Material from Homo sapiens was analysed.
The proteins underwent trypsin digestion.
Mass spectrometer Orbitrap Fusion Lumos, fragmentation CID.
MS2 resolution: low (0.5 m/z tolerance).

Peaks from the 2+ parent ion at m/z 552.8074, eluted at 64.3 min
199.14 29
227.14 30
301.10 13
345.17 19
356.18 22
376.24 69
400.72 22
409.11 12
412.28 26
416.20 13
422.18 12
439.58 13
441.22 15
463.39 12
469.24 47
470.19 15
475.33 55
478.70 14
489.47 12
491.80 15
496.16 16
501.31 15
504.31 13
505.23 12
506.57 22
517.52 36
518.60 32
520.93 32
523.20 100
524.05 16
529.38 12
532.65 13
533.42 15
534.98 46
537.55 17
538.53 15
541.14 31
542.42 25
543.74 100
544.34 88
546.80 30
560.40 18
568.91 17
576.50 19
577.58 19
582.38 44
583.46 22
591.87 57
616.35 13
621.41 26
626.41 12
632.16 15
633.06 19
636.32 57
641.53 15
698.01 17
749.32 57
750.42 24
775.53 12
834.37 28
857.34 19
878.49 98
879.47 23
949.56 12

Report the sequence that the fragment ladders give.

A neutral mass of 1103.600 Da follows from the precursor at m/z 552.8074 with charge 2+.

y ions, from the C-terminus, starting at water plus a proton (19.018):
y 409.11: +390.09 = an open gap
y 523.20: +114.09 = N
y 636.32: +113.12 = L/I
y 749.32: +113.00 = L/I
y 878.49: +129.17 = E
Step from the last y ion to MH+: 226.12 = perhaps E + P, or L/I + L/I (order unknown)

b ladder, starting at 1.007 for a proton, read from the N-terminus:
b2 227.14: +226.13 = perhaps E + P, or L/I + L/I (order unknown)
b3 356.18: +129.04 = E
b4 469.24: +113.06 = L/I
b5 582.38: +113.14 = L/I

So far the sequence reads [226.13]ELLN[390.09], with masses in place of the unread parts. Leu and Ile weigh the same, so both are written L.

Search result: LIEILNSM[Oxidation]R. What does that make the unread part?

226.13 Da is LI, whose residues add up to 226.168.
390.09 Da is SM[Oxidation]R, whose residues add up to 390.169.
Its calculated mass is 1103.601 Da, and the precursor gives 1103.600.

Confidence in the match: 0.99
Assigned peaks: 409.11 (y3+ +SM[Oxidation]R), 523.20 (y4+ +N), 636.32 (y5+ +L), 749.32 (y6+ +I), 878.49 (y7+ +E), 227.14 (b2+ +LI), 356.18 (b3+ +E), 469.24 (b4+ +I), 582.38 (b5+ +L), 199.14 (a2+), 543.74 (p-H2O++), 470.19 (b4+ isotope), 524.05 (y4+ isotope), 583.46 (b5+ isotope), 750.42 (y6+ isotope), 879.47 (y7+ isotope)